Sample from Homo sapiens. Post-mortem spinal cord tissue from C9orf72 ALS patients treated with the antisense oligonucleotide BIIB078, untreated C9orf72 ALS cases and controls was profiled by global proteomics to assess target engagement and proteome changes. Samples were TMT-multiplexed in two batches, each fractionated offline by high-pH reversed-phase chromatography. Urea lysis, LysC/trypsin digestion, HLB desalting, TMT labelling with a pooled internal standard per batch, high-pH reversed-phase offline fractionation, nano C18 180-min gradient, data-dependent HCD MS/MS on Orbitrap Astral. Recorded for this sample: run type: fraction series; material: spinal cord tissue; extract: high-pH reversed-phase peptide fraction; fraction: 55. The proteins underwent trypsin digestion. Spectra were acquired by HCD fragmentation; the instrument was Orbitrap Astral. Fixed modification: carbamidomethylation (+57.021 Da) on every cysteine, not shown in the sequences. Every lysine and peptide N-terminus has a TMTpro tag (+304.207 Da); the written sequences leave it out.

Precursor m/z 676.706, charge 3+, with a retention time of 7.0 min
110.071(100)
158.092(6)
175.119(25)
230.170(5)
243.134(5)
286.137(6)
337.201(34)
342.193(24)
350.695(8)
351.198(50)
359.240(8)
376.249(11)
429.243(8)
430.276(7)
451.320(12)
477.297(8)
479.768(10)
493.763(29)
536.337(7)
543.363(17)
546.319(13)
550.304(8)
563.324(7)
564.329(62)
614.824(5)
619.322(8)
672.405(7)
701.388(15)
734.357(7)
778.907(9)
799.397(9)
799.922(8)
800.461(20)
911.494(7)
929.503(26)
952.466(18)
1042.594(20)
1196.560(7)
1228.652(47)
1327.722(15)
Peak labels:
175.119  y1+ +R
359.240  y3+ +LA
430.276  y4+ +A
543.363  y5+ +L
672.405  y6+ +E
929.503  y8+ +EQ
1042.594  y9+ +I
1327.722  y12+ +VGE
376.249  b1+ +A
477.297  b2+ +T
564.329  b3+ +S
701.388  b4+ +H
351.198  b4++
800.461  b5+ +V
429.243  b6++ +G
493.763  b7++ +E
550.304  b8++ +I
1228.652  b9+ +E
614.824  b9++
799.922  b12++ +QEL
158.092  y1-NH3+
911.494  y8-H2O+
546.319  b3-H2O+
342.193  b4-H2O++
536.337  a3+
243.134  int. EI
286.137  int. VGE
110.071  imm. H
Call: ATSHVGEIEQELALAR - 99%
Calculated monoisotopic mass: 2027.0972 Da
Protein's organism: Homo sapiens
Neutral mass: 2027.096 Da
Residues the ladder does not order: L14-A15